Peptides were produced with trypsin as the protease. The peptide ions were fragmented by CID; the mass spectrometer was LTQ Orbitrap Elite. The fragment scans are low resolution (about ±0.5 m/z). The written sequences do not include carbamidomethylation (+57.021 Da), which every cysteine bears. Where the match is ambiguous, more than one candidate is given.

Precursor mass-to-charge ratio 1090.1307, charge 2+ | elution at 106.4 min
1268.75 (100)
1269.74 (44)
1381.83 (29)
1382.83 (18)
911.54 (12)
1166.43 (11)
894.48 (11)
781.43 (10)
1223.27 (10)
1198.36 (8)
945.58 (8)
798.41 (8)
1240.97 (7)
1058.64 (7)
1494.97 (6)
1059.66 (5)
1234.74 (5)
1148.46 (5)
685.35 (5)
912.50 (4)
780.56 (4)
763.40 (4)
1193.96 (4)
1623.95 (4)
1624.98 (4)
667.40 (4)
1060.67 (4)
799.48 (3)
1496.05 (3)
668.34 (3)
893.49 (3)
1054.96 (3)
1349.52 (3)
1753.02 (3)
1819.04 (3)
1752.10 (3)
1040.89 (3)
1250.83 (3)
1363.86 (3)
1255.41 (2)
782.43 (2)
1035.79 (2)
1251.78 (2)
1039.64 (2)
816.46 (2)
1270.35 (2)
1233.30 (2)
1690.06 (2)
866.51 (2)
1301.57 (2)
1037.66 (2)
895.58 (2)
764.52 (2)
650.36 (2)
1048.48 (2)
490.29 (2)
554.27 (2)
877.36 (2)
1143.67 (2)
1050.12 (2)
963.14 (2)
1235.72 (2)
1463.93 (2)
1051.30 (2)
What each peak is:
490.29  y5
816.46  y8
945.58  y9
1058.64  y10
1268.75  y12
1381.83  y13
1494.97  y14
1623.95  y15
1752.10  y16
685.35  b6
798.41  b7
911.54  b8
1234.74  b11
1690.06  b15
667.40  b6-H2O
780.56  b7-H2O
781.43  b7-NH3
893.49  b8-H2O
894.48  b8-NH3
1463.93  a13
782.43  b7-NH3 isotope
895.58  b8-NH3 isotope
912.50  b8 isotope
1059.66  y10 isotope
1235.72  b11 isotope
1269.74  y12 isotope
1382.83  y13 isotope
1496.05  y14 isotope
1624.98  y15 isotope
1753.02  y16 isotope
Interpretation: ISNIQEILPLLEQVVQSGAK
ID confidence: 0.90
Lower-ranked matches: nothing close
Modifications: none; Chemical formula: C97H167N25O31; Calculated monoisotopic mass: 2178.2260 Da; Precursor error: +9.6 ppm; Share of listed intensity explained: 73%; Backbone bonds with an ion: 9 of 19; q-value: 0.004; Precursor neutral mass: 2178.247 Da; Order not fixed by the main ion series: I1-I4, P9-L10, Q13-V15, Q16-K20